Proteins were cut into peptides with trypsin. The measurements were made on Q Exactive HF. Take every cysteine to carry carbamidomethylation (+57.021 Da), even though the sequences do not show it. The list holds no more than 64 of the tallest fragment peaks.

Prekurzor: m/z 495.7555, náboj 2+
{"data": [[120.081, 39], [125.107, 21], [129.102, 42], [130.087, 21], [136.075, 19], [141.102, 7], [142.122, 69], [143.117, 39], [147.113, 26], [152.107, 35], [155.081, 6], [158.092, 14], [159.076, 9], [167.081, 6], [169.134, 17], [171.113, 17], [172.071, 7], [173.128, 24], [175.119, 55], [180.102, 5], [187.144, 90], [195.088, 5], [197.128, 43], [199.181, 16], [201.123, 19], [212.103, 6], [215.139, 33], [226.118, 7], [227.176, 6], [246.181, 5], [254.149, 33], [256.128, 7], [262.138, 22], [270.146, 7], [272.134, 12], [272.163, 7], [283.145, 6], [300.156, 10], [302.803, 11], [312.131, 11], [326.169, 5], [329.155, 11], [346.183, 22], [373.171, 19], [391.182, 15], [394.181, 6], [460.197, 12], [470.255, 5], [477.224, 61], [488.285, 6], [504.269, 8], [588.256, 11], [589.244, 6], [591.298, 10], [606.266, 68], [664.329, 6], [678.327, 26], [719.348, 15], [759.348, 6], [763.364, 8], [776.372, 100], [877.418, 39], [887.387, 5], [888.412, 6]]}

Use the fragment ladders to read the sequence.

A precursor at m/z 495.7555 with charge 2+ means a neutral mass of 989.496 Da.

The y series is read from the C-terminus and starts from water plus a proton (19.018):
y1 175.119: +156.101 = R
y3 346.183: +171.064 = a gap that could be G + N
y4 477.224: +131.041 = M
y5 606.266: +129.042 = E
y6 719.348: +113.082 = L/I
y7 776.372: +57.024 = G
y8 877.418: +101.046 = T
Going from the last y ion to the whole peptide (MH+): 113.09 = L/I

Reading from the N-terminal end, the b series starts at a proton (1.007):
b2 215.139: +214.132 = a gap that could be L/I + T
b3 272.163: +57.024 = G

Result: LTGLEM[171.064 Da]R, incomplete where a mass is shown. L is written for L/I.

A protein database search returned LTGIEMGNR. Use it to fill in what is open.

Gap 171.064 -> GN (171.064)
Peptide mass: 989.496 Da (calculated).

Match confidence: 0.99
Fragment ions:
  143.117 GI-CO internal
  158.092 y1-NH3
  159.076 TG internal
  171.113 GI internal
  172.071 GN internal
  175.119 y1
  187.144 a2
  197.128 b2-H2O
  215.139 b2
  254.149 b3-H2O
  272.134 y2-NH3
  272.163 b3
  300.156 GIE internal
  329.155 y3-NH3
  346.183 y3
  460.197 y4-NH3
  477.224 y4
  588.256 y5-H2O
  589.244 y5-NH3
  606.266 y5
  719.348 y6
  759.348 y7-NH3
  776.372 y7
  877.418 y8
Another precursor seems to contribute: LTVSSIEDK, 2+, precursor 496.27. Ions: y1 147.113, y2 262.138, y3 391.182, y4 504.269, y5 591.298, y6 678.327